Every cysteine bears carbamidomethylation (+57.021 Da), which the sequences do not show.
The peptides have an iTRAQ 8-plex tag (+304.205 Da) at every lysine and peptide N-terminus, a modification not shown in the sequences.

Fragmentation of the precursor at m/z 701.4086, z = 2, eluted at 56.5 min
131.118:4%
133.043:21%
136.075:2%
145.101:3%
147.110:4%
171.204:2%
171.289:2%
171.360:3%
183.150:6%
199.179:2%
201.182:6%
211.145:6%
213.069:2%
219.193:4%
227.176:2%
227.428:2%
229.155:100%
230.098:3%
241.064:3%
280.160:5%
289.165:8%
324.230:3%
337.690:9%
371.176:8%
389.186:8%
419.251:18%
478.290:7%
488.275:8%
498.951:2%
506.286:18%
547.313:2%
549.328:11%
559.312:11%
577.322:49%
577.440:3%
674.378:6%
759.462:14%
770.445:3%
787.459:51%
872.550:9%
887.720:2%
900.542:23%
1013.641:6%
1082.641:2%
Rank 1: NSAPLILCPL
Certainty: 0.99
Chemical formula: C56[13C]7H108N15[15N]O17S
Calculated monoisotopic mass: 1400.8004 Da
Explained intensity: 83%
Cleavages seen: 8 of 9
Source protein: E3 ubiquitin-protein ligase TRIM21 (TRIM21, A0A452FZ00)
Taxon: Capra hircus
Precursor neutral mass: 1400.803 Da
Assignments:
ion	m/z
immonium C(cam)	133.043
int(LI-CO)	199.179
y2-H2O	211.145
int(LI)	227.176
y2	229.155
int(PLI)	324.230
y3-H2O	371.176
y3	389.186
b1	419.251
a2	478.290
b2-H2O	488.275
b2	506.286
a3	549.328
b3-H2O	559.312
b3	577.322
b4	674.378
a5	759.462
b5-NH3	770.445
b5	787.459
a6	872.550
b6	900.542
b7	1013.641

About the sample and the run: Origin (species): Capra hircus. The sample: strain: Anhui white goat; material: ovary; itraq mix: prepubertal and pubertal ovaries. Protease for the digest: trypsin. Measurements were performed with Q Exactive HF as the instrument.